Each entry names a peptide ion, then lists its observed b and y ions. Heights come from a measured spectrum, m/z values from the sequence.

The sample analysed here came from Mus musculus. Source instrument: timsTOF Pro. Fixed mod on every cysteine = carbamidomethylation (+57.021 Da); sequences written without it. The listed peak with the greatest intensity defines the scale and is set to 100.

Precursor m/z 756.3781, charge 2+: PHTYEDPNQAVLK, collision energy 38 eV
336.167[62] = b3
359.265[92] = y3
430.302[57] = y4
499.230[73] = b4
628.273[99] = b5
672.404[72] = y6
743.299[27] = b6
769.457[100] = y7
884.484[20] = y8
954.395[20] = b8
1013.526[73] = y9
1082.454[66] = b9

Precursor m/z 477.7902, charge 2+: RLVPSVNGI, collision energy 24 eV
303.166[27] = y3
369.261[100] = b3
553.346[64] = b5
586.320[16] = y6
652.414[77] = b6
766.457[92] = b7
823.478[41] = b8

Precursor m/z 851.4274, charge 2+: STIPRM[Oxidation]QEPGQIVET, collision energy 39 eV
348.177[33] = y3
461.261[67] = y4
555.325[60] = b5
589.319[30] = y5
646.341[19] = y6
702.360[41] = b6
743.393[100] = y7
830.419[33] = b7
872.436[22] = y8
959.461[30] = b8
1056.514[24] = b9

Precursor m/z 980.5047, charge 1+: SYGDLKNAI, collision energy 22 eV
445.277[83] = y4
558.361[100] = y5
664.330[29] = b6
730.409[72] = y7
778.373[36] = b7
849.410[49] = b8

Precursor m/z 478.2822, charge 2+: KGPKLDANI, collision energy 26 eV
317.182[35] = y3
411.271[33] = b4
524.355[100] = b5
545.293[42] = y5
639.382[47] = b6
673.388[6] = y6
710.420[41] = b7
770.441[18] = y7
824.462[47] = b8
827.462[50] = y8

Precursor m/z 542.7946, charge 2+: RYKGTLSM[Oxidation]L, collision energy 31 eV
320.172[10] = b2
366.169[31] = y3
448.267[29] = b3
479.253[7] = y4
505.288[21] = b4
580.301[7] = y5
606.336[24] = b5
637.323[7] = y6
719.420[100] = b6
765.417[9] = y7
806.452[85] = b7
928.481[9] = y8
953.487[17] = b8

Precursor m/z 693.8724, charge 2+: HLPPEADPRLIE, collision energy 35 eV
627.382[66] = y5
760.362[100] = b7
813.446[46] = y7
942.489[70] = y8
1039.542[45] = y9

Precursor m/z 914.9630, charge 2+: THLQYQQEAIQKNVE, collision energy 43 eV
352.198[84] = b3
480.257[29] = b4
489.267[46] = y4
617.325[100] = y5
643.320[50] = b5
771.378[49] = b6
801.446[66] = y7
899.437[22] = b7
930.489[31] = y8
1028.480[54] = b8
1058.548[36] = y9
1099.517[56] = b9

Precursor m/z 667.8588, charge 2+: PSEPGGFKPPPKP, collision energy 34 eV
314.135[94] = b3
341.218[87] = y3
438.271[76] = y4
535.324[73] = y5
663.419[64] = y6
672.299[82] = b7
800.394[42] = b8
867.509[75] = y8
924.530[100] = y9
994.499[93] = b10
1021.583[13] = y10

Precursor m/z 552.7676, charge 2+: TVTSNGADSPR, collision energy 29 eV
302.171[44] = b3
359.204[35] = y3
389.203[22] = b4
474.231[26] = y4
545.268[22] = y5
560.267[13] = b6
602.289[27] = y6
716.332[35] = y7
803.364[100] = y8
904.412[72] = y9
1003.480[17] = y10

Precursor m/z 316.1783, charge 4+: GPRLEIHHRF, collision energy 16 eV
298.656[100] = y4++
311.183[42] = b3
322.187[69] = y2
355.198[65] = y5++
402.230[91] = b7++
419.720[86] = y6++
459.246[91] = y3
476.262[60] = y7++
553.309[55] = b5
554.312[35] = y8++
596.305[62] = y4
666.393[19] = b6
709.389[65] = y5

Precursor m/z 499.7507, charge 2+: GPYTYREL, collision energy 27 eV
318.145[32] = b3
417.246[11] = y3
419.193[17] = b4
580.309[62] = y4
681.357[100] = y5
738.357[21] = b6
844.420[85] = y6
867.400[15] = b7
941.473[11] = y7